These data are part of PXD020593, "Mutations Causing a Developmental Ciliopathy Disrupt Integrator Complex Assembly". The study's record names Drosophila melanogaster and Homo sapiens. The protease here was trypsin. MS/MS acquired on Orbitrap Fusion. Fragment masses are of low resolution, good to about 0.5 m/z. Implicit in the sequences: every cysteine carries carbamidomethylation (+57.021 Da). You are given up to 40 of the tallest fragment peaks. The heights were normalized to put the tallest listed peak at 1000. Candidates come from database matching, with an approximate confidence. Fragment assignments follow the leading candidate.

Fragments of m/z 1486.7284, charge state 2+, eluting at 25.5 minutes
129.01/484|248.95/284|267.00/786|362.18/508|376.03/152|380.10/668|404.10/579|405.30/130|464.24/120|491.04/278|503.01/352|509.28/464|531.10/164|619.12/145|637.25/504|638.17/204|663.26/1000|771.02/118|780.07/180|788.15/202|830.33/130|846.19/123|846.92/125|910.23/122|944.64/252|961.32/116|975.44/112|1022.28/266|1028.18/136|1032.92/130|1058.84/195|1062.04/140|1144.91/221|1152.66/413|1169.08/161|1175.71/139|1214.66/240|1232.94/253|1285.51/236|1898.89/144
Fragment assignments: 404.10 (y4); 663.26 (y6); 1022.28 (y9); 1898.89 (y17); 1232.94 (y22²⁺); 267.00 (b2); 380.10 (b3); 509.28 (b4); 637.25 (b5); 975.44 (b8); 1285.51 (b22²⁺); 129.01 (y1-H2O); 248.95 (b2-H2O); 362.18 (b3-H2O); 491.04 (b4-H2O); 619.12 (b5-H2O); 830.33 (b7-NH3); 638.17 (b5 iso1)
Shortlist:
  EHLEKPIQVSNVFGQDEMIDCVGVTK (confidence 0.90)
Modifications: only the fixed ones
Elemental formula: C128H206N34O43S2
Matched intensity: 64%
Cleavages seen: 9 of 25
Stretches of unproven order: E1-H2, P6-Q8, S10-E17, M18-D20, C21-V22, G23-K26